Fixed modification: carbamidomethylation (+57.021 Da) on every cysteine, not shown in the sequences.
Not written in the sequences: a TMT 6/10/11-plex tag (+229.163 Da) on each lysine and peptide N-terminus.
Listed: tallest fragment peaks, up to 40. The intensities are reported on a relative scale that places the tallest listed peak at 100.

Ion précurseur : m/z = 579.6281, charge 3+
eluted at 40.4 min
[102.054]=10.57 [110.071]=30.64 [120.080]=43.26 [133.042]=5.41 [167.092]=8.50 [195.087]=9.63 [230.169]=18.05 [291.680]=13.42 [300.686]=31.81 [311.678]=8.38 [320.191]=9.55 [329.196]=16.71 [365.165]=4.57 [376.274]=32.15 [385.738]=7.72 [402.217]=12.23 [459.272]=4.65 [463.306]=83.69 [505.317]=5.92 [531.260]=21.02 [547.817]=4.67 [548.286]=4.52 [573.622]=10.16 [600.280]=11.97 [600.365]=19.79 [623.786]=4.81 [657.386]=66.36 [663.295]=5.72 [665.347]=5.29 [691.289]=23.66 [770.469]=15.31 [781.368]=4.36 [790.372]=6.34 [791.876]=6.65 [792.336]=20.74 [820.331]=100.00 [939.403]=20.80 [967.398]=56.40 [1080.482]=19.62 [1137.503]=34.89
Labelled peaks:
376.274 y1 +K
463.306 y2 +S
600.365 y3 +H
300.686 y3^2+
657.386 y4 +G
329.196 y4^2+
770.469 y5 +L
385.738 y5^2+
459.272 y6^2+ +F
402.217 b2 +GD
531.260 b3 +E
691.289 b4 +C
820.331 b5 +E
967.398 b6 +F
1080.482 b7 +L
1137.503 b8 +G
291.680 y3-H2O^2+
320.191 y4-H2O^2+
663.295 a4
792.336 a5
939.403 a6
573.622 prec-H2O^3+
167.092 int. GH-CO
195.087 int. GH
102.054 immonium E
110.071 immonium H
120.080 immonium F
133.042 immonium C(cam)
230.169 tag ion
Potential peptides:
1. GDECEFLGHSK (almost certain)
Chemical formula: C69[13C]8H119N17[15N]2O24S
Monoisotopic mass: 1735.8605 Da
Error: +1.1 ppm
Intensity explained: 92%
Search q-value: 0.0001
Precursor neutral mass: 1735.862 Da

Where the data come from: The sample was prepared from Felis catus. Conditions of this sample: material: kidney cortex. Digestion protease: trypsin. Measured on Orbitrap Fusion Lumos.